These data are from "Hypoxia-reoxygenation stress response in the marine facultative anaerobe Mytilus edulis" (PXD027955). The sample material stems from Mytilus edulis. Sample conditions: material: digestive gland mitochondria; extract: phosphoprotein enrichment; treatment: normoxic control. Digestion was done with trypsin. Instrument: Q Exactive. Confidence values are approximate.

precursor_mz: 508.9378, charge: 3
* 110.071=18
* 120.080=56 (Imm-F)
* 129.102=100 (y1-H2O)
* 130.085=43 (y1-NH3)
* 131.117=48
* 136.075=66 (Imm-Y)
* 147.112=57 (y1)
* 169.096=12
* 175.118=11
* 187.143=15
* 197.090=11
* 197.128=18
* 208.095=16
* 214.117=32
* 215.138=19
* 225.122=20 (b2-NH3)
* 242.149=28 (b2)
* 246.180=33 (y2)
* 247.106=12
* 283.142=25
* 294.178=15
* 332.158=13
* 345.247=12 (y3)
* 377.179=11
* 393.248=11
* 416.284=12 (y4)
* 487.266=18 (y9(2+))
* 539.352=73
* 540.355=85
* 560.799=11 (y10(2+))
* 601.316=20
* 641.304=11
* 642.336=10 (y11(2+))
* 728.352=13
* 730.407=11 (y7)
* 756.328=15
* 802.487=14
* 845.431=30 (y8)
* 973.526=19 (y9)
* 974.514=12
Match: LQYFKDNEAAVVK
Confidence: high
Other possibilities: none found
Mods: none
Theoretical neutral mass: 1523.7984 Da
Share of listed intensity explained: 50%
Backbone bonds with an ion: 9 of 12
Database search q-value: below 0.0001
Source protein: Ras GTPase-activating-like protein IQGAP1,Ras GTPase-activating-like protein IQGAP3,Ras GTPase-activating-like protein IQGAP2 (MEDL_30399, A0A8S3S8P5)
Protein positions: 620-632
Observed mass: 1523.792 Da
Stretches of unproven order: L1-Q2, N7-A9